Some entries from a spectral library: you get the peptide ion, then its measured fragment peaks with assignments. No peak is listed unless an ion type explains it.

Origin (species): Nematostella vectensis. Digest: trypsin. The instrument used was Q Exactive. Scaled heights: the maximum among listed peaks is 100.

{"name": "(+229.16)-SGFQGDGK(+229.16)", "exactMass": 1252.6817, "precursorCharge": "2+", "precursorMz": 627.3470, "masses": [101.0708, 120.0805, 230.1690, 289.2056, 317.2004, 346.2267, 374.2218, 376.2739, 433.2952, 493.2946, 521.2894, 530.3116, 548.3213, 605.3431, 621.3527, 649.3470, 706.3683, 715.3886, 716.3735, 733.4005, 803.3836, 821.3944, 878.4147, 880.4679, 937.4927], "heights": [1, 2, 84, 10, 20, 3, 16, 9, 100, 16, 20, 2, 6, 23, 8, 17, 6, 3, 6, 11, 2, 63, 5, 6, 14], "annotation": ["imm(Q)", "imm(F)", "cleaved tag", "a1", "b1", "a2", "b2", "y1", "y2", "a3", "b3", "y3-H2O", "y3", "y4", "a4", "b4", "b5", "y5-H2O", "y5-NH3", "y5", "b6-H2O", "b6", "b7", "y6", "y7"]}
Certainty: near certain, 99%

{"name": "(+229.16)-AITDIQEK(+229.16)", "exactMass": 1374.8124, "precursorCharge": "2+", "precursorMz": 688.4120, "masses": [101.0708, 230.1690, 273.2109, 301.2055, 330.1646, 376.2740, 386.2943, 414.2893, 487.3062, 505.3159, 515.3370, 616.3453, 630.3630, 633.3730, 743.4455, 746.4567, 861.4854, 871.5056, 962.5305, 1000.5492, 1075.6166], "heights": [3, 100, 19, 51, 2, 39, 11, 22, 2, 15, 7, 4, 47, 12, 10, 20, 6, 6, 10, 4, 5], "annotation": ["imm(Q)", "cleaved tag", "a1", "b1", "internal ITD", "y1", "a2", "b2", "y2-H2O", "y2", "b3", "y3-NH3", "b4", "y3", "b5", "y4", "y5", "b6", "y6", "b7", "y7"]}
Certainty: near certain, 99%

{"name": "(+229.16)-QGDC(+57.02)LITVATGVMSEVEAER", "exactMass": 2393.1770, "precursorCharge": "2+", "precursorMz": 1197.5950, "masses": [112.0867, 175.1181, 230.1692, 330.2326, 358.2271, 375.1973, 415.2492, 504.2417, 530.2751, 603.3079, 662.3084, 690.3068, 732.3494, 775.3945, 803.3879, 819.3837, 888.4772, 916.4731, 950.4211, 999.5084, 1017.5214, 1098.5762, 1106.5126, 1116.5912, 1187.6234, 1207.5573, 1278.5938, 1345.6825, 1377.6660, 1444.7618, 1478.7065, 1591.7928, 1704.8640, 1864.9082, 2036.9518], "heights": [10, 84, 89, 32, 47, 28, 21, 7, 100, 26, 11, 40, 8, 25, 70, 12, 17, 76, 17, 16, 46, 22, 33, 33, 37, 37, 74, 11, 25, 7, 68, 38, 10, 54, 25], "annotation": ["imm(R-NH3)", "y1", "cleaved tag", "a1", "b1", "y3", "b2", "y4", "b3", "y5", "a4", "b4", "y6", "a5", "b5", "y7", "a6", "b6", "y8", "b7-H2O", "b7", "b8-H2O", "y10", "b8", "b9", "y11", "y12", "b11", "y13", "b12", "y14", "y15", "y16", "y17", "y19"]}
Certainty: near certain, 99%

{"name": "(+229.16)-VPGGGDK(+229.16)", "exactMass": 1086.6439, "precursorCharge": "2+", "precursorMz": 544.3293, "masses": [155.0808, 230.1693, 301.2423, 329.2373, 376.2744, 380.2124, 384.1499, 548.3204, 605.3428, 662.3645, 712.3826, 741.4083, 759.4163], "heights": [2, 100, 52, 57, 37, 8, 4, 2, 5, 12, 4, 2, 92], "annotation": ["internal PG", "cleaved tag", "a1", "b1", "y1", "y6^2", "internal PGGGD", "y3", "y4", "y5", "b6", "y6-H2O", "y6"]}
Certainty: near certain, 98%